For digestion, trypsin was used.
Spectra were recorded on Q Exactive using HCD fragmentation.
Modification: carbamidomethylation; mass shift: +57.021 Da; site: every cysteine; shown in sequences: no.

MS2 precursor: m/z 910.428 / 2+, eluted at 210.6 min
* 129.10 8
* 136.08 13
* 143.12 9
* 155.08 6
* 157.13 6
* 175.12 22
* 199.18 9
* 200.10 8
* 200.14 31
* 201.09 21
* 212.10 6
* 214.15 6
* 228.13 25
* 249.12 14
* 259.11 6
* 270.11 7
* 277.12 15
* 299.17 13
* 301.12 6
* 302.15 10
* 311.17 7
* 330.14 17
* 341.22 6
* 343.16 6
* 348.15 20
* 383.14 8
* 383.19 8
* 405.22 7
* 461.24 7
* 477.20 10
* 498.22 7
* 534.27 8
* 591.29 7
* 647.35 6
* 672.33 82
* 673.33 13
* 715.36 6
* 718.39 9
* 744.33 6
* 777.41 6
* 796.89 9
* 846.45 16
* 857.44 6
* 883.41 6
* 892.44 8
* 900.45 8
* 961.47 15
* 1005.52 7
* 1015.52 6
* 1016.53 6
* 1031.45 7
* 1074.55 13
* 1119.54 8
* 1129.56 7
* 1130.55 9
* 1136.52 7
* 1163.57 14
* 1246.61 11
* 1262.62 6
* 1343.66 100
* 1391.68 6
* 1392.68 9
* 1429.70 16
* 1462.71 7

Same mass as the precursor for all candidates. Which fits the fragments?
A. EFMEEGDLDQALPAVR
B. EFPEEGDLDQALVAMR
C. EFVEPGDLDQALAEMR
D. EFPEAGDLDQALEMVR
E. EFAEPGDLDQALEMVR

Candidate E, EFAEPGDLDQALEMVR. A count of matched b and y ions gives 2 for A, 2 for B, 2 for C, 10 for D and 14 for E.

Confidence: 0.99
Fragment assignments: {"1343.66": "y12", "672.33": "y12^2", "175.12": "y1", "201.09": "internal AE", "348.15": "b3", "330.14": "b3-H2O", "846.45": "y7", "961.47": "y8", "277.12": "b2", "249.12": "a2", "1074.55": "y9", "1246.61": "y11", "477.20": "b4", "718.39": "y6", "383.19": "internal PGDL", "534.27": "y4", "200.10": "internal QA", "270.11": "internal PGD", "498.22": "internal PGDLD", "405.22": "y3", "259.11": "b2-H2O", "647.35": "y5", "155.08": "internal PG"}